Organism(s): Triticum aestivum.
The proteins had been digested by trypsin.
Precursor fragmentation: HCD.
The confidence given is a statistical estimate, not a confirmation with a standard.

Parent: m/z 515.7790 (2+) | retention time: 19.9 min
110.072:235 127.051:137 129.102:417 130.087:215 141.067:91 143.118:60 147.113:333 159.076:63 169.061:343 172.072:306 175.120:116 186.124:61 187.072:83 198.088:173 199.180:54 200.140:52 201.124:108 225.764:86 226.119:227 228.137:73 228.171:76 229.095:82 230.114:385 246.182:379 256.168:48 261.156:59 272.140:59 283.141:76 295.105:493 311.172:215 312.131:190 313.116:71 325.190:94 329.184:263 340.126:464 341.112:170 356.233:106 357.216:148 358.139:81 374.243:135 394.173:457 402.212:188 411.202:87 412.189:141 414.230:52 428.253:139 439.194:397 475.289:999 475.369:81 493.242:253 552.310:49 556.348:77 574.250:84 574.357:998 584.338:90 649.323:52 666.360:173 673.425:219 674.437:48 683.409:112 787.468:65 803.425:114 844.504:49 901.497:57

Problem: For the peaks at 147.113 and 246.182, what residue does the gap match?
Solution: Between the peaks lies a gap of 99.069, matching valine (V), for which the residue mass is 99.068.

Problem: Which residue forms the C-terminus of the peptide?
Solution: The residue is lysine (K).

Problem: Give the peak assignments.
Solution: 129.102 (y1-H2O), 130.087 (y1-NH3), 147.113 (y1), 159.076 (a2), 169.061 (b2-H2O), 172.072 (GN internal), 187.072 (b2), 200.140 (QV-CO internal), 201.124 (VT internal), 228.137 (QV internal), 228.171 (y2-H2O), 229.095 (GGN internal), 230.114 (TQ internal), 246.182 (y2), 311.172 (VTQ-H2O internal), 329.184 (VTQ internal), 340.126 (b4-H2O), 341.112 (b4-NH3), 356.233 (y3-H2O), 357.216 (y3-NH3), 358.139 (b4), 374.243 (y3), 414.230 (y8-NH3++), 428.253 (VVTQ internal), 439.194 (b5-H2O), 475.289 (y4), 556.348 (y5-H2O), 574.357 (y5), 673.425 (y6), 787.468 (y7)

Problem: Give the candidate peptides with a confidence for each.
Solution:
1) EGGNVVTQVK (confidence 99%)

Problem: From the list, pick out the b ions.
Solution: b2 and b4.